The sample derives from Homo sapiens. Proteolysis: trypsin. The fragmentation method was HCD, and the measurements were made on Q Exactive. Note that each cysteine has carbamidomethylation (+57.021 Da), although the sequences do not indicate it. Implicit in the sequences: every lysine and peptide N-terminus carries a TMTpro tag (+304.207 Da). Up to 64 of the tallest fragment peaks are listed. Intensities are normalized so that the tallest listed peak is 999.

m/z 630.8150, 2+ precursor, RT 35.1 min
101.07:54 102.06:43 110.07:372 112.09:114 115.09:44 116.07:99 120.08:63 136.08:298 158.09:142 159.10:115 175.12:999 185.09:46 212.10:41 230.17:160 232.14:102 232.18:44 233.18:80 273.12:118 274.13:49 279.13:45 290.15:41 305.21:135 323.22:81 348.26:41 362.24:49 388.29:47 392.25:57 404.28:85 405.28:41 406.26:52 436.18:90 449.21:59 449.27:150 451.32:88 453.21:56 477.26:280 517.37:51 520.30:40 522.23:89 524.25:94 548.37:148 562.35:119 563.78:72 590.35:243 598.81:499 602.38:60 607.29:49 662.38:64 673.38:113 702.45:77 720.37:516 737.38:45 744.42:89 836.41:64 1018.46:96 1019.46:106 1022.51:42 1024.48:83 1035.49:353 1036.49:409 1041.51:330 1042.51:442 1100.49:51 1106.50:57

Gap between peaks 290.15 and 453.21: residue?
Subtraction gives 163.06, which matches the residue mass of tyrosine (Y) (163.06).

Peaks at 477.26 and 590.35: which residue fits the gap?
Spacing 113.09 -> leucine or isoleucine (L/I), residue mass 113.08.

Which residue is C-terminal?
R, arginine.

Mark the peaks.
175.12: y1, 720.37: y6-CH4SO, 598.81: parent-CH4SO 2+, 136.08: Imm-Y, 477.26: b2, 590.35: b3, 449.27: a2, 158.09: y1-NH3, 305.21: intact tag, 562.35: a3, 273.12: y2-NH3, 112.09: Imm-R-NH3, 673.38: b4-CH4SO, 524.25: y4, 436.18: y3-NH3, 744.42: b5-CH4SO, 453.21: y3, 607.29: y5-CH4SO, 362.24: b1, 737.38: b4, 1022.51: b7-CH4SO, 290.15: y2

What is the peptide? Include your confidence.
GDLM[+15.9949]AYDR
P(correct): 99%

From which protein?
Heterogeneous nuclear ribonucleoprotein K (HNRNPK, P61978), residues 318 to 325.

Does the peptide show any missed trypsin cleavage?
No missed sites.

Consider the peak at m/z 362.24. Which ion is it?
The ion b1 gives the peak at m/z 362.24; it corresponds to the first residue (G), charge 1+.

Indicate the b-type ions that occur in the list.
b1, b2, b3 and b4.